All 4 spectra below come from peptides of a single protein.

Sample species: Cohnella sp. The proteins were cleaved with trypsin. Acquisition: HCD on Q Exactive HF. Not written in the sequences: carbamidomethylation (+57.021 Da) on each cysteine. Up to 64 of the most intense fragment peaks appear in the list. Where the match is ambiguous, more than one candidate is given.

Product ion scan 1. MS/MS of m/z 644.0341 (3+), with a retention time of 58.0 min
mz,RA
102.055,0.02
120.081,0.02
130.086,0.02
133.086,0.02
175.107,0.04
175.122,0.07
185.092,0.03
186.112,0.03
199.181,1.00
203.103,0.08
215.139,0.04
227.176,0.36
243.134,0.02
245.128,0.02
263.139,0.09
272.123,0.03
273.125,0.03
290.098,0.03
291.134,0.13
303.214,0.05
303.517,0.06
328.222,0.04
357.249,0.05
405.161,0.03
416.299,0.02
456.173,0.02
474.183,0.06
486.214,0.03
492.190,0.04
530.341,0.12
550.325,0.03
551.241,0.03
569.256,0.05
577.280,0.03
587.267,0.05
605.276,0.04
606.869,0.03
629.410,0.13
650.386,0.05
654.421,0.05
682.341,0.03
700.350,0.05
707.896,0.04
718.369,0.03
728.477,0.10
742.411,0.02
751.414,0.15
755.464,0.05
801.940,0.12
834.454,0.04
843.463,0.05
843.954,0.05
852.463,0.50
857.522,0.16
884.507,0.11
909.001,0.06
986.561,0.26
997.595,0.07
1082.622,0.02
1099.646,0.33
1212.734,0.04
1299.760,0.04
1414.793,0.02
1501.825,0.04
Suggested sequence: IITTSDSILEEVVNLKR (0.99)
Ions assigned:
175.12 → y1 +R
303.21 → y2 +K
416.30 → y3 +L
530.34 → y4 +N
629.41 → y5 +V
728.48 → y6 +V
857.52 → y7 +E
986.56 → y8 +E
1099.65 → y9 +L
550.33 → y9²⁺
1212.73 → y10 +I
606.87 → y10²⁺
1299.76 → y11 +S
650.39 → y11²⁺
1414.79 → y12 +D
707.90 → y12²⁺
1501.83 → y13 +S
751.41 → y13²⁺
801.94 → y14²⁺ +T
852.46 → y15²⁺ +T
909.00 → y16²⁺ +I
227.18 → b2 +II
328.22 → b3 +T
718.37 → b7
1082.62 → y9-NH3
742.41 → y13-H2O²⁺
843.46 → y15-H2O²⁺
843.95 → y15-NH3²⁺
700.35 → b7-H2O
199.18 → a2
175.11 → internal-TT-CO
185.09 → internal-TT-H2O
203.10 → internal-TT
215.14 → internal-IT
243.13 → internal-LE
290.10 → internal-SDS
405.16 → internal-TTSD
102.06 → imm(E)

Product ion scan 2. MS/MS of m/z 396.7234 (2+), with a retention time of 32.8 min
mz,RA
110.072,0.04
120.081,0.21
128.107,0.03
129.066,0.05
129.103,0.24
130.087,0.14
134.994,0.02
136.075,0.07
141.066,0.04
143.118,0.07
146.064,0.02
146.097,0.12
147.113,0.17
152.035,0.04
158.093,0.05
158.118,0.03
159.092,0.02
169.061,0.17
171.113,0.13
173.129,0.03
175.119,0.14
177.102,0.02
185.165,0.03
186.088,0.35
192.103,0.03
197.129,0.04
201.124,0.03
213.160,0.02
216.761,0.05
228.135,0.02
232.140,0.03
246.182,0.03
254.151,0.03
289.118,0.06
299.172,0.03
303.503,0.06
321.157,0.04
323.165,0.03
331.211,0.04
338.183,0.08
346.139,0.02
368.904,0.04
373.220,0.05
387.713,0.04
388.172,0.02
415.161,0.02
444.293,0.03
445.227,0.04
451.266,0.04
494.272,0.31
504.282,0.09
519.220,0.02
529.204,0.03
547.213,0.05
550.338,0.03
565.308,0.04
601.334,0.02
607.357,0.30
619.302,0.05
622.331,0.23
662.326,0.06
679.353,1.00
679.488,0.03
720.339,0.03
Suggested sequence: IGGNLYR (0.99)
Ions assigned:
175.12 → y1 +R
338.18 → y2 +Y
451.27 → y3 +L
565.31 → y4 +N
622.33 → y5 +G
679.35 → y6 +G
171.11 → b2 +IG
228.14 → b3 +G
158.09 → y1-NH3
321.16 → y2-NH3
662.33 → y6-NH3
143.12 → a2
387.71 → prec-H2O²⁺
136.08 → imm(Y)

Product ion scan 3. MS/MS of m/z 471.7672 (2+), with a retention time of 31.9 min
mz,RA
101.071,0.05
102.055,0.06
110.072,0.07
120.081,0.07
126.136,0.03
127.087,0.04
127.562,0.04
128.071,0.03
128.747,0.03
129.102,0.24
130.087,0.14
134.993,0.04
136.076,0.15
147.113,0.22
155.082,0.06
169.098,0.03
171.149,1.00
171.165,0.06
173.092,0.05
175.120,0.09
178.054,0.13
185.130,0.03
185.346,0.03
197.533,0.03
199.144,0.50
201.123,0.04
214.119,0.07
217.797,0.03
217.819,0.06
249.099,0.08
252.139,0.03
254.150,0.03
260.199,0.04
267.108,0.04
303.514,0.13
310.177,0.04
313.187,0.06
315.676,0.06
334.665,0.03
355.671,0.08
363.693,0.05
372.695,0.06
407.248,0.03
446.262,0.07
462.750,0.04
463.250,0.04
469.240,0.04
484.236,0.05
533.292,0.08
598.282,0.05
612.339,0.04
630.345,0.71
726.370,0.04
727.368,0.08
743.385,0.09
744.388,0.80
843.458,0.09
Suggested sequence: VVNPSGLEK (0.99)
Ions assigned:
147.11 → y1 +K
446.26 → y4 +GLE
533.29 → y5 +S
630.35 → y6 +P
315.68 → y6²⁺
744.39 → y7 +N
372.70 → y7²⁺
843.46 → y8 +V
199.14 → b2 +VV
313.19 → b3 +N
129.10 → y1-H2O
130.09 → y1-NH3
612.34 → y6-H2O
727.37 → y7-NH3
363.69 → y7-H2O²⁺
171.15 → a2
463.25 → prec-NH3²⁺
214.12 → internal-VN
102.06 → imm(E)

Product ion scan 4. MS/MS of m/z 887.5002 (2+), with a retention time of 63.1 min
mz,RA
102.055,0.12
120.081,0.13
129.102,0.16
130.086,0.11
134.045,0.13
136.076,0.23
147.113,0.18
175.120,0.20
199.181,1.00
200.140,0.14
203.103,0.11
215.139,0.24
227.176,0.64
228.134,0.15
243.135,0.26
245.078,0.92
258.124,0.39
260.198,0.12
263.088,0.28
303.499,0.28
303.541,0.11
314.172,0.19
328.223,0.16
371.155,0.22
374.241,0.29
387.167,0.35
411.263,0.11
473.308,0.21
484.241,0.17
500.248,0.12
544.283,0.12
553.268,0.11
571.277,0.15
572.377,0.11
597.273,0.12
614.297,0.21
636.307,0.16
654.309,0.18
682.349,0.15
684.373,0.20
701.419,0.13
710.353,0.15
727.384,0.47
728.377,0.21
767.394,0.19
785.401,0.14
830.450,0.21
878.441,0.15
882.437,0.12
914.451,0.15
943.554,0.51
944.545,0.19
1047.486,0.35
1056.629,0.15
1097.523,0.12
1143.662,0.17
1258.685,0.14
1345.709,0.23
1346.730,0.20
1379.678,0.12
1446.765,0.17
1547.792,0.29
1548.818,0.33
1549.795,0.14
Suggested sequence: IITTSDSILEEVVNLK (0.99)
Ions assigned:
147.11 → y1 +K
260.20 → y2 +L
374.24 → y3 +N
473.31 → y4 +V
572.38 → y5 +V
701.42 → y6 +E
830.45 → y7 +E
943.55 → y8 +L
1056.63 → y9 +I
1143.66 → y10 +S
1258.69 → y11 +D
1345.71 → y12 +S
1446.77 → y13 +T
227.18 → b2 +II
328.22 → b3 +T
129.10 → y1-H2O
130.09 → y1-NH3
411.26 → b4-H2O
199.18 → a2
102.06 → imm(E)

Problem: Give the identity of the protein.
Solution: Flagellar hook protein FlgE (flgG, A0ABT6THA3, Cohnella hashimotonis).

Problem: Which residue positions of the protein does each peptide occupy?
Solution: VVNPSGLEK (185-193), IGGNLYR (194-200), IITTSDSILEEVVNLK (258-273), IITTSDSILEEVVNLKR (258-274).

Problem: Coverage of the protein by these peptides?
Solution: 33 of 274 residues covered (12%).